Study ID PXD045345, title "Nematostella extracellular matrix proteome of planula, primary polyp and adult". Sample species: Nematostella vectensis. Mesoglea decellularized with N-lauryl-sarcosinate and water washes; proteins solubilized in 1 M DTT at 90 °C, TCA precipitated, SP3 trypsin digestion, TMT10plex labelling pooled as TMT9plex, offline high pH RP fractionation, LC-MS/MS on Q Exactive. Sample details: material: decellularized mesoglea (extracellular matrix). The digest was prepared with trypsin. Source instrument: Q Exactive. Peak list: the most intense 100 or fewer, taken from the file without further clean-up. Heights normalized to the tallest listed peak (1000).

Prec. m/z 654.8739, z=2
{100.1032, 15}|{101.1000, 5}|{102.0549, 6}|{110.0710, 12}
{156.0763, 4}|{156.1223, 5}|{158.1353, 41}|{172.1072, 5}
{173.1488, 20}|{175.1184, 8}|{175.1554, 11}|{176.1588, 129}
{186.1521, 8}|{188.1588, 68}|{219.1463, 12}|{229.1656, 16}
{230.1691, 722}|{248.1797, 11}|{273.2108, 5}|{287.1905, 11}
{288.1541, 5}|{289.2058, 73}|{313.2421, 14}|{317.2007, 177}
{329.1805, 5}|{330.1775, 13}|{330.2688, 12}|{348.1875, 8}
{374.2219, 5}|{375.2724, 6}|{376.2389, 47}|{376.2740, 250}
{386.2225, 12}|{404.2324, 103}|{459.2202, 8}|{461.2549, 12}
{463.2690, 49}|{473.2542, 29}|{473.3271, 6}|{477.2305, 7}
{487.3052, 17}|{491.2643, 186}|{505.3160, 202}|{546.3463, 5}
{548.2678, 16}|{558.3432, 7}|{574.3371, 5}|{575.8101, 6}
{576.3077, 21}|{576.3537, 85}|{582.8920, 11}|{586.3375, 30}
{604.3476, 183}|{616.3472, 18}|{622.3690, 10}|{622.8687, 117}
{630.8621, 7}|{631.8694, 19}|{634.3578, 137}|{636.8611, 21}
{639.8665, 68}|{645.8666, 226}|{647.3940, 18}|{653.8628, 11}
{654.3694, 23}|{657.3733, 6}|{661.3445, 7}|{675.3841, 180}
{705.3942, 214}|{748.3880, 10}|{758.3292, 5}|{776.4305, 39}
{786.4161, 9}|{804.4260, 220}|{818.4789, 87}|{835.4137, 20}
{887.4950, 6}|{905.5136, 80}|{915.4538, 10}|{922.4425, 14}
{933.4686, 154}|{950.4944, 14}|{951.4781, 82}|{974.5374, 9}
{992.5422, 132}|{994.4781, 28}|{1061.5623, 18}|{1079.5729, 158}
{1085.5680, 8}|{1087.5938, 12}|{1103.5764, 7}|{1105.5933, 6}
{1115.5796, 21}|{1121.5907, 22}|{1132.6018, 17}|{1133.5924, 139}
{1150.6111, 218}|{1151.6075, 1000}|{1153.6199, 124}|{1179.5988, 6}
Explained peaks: y1 +K(tmt) = 376.2740; y2 +E = 505.3160; y3 +E = 634.3578; y4 +A = 705.3942; y5 +L = 818.4789; y6 +S = 905.5136; y7 +S = 992.5422; b1 +(tmt)-S = 317.2007; b2 +S = 404.2324; b3 +S = 491.2643; b4 +L = 604.3476; b5 +A = 675.3841; b6 +E = 804.4260; b7 +E = 933.4686; y2-H2O = 487.3052; y3-H2O = 616.3472; y6-H2O = 887.4950; y7-H2O = 974.5374; b2-H2O = 386.2225; b3-H2O = 473.2542; b4-H2O = 586.3375; b5-H2O = 657.3733; b6-H2O = 786.4161; b7-H2O = 915.4538; a1 = 289.2058; a2 = 376.2389; a3 = 463.2690; a4 = 576.3537; a5 = 647.3940; a6 = 776.4305; precursor-H2O++ = 645.8666; internal-SSL = 288.1541; imm(E) = 102.0549; whole tag = 230.1691
First choice: (tmt)-SSSLAEEK(tmt)
Certainty: 0.99
Modified residues: a TMT 6/10/11-plex tag on the N-terminus and a TMT 6/10/11-plex tag on K8
Formula: C50[13C]8H99N11[15N]2O20
Monoisotopic mass: 1307.7338 Da
Intensity explained: 57%
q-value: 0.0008
Protein: Programmed cell death protein 4 (NEMVEDRAFT_v1g233387, A7SMV1)
Location: 33-40
Species: Nematostella vectensis
Precursor neutral mass: 1307.733 Da
Order not shown by the fragments: none